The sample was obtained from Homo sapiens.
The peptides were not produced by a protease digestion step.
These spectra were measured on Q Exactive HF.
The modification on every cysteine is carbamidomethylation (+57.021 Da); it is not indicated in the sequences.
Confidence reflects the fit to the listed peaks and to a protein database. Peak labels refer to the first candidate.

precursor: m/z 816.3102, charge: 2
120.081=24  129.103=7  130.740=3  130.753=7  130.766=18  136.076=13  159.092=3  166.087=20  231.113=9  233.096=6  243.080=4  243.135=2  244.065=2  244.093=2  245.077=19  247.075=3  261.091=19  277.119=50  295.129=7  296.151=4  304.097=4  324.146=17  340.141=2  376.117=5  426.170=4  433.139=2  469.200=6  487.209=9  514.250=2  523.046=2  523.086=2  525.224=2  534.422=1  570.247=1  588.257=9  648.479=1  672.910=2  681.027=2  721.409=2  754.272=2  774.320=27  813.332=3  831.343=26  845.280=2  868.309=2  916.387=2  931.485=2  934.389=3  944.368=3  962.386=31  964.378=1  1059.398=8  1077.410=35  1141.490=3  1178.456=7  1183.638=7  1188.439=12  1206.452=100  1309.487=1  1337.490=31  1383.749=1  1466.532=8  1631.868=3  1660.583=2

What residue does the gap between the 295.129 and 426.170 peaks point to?
Observed 131.041, residue mass 131.040, matched to methionine (M).

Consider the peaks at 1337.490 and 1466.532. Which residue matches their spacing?
Between the peaks lies a gap of 129.042, matching glutamate (E), for which the residue mass is 129.043.

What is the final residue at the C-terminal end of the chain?
Residue: phenylalanine (F).

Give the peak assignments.
166.087: y(1) +F
295.129: y(2) +E
426.170: y(3) +M
324.146: b(2) +HW
487.209: b(3) +Y
588.257: b(4) +T
774.320: b(6) +GE
831.343: b(7) +G
962.386: b(8) +M
1077.410: b(9) +D
1206.452: b(10) +E
1337.490: b(11) +M
1466.532: b(12) +E
277.119: y(2)-H2O
469.200: b(3)-H2O
570.247: b(4)-H2O
813.332: b(7)-H2O
944.368: b(8)-H2O
1059.398: b(9)-H2O
1188.439: b(10)-H2O
296.151: a(2)
934.389: a(8)
1178.456: a(10)
233.096: internal EM-CO
243.080: internal EM-H2O
244.093: internal GEG
245.077: internal DE
247.075: internal MD
261.091: internal EM
304.097: internal GMD
376.117: internal MDE
433.139: internal EGMD
120.081: imm. F
136.076: imm. Y
159.092: imm. W

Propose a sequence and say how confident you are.
HWYTGEGMDEMEF - 0.99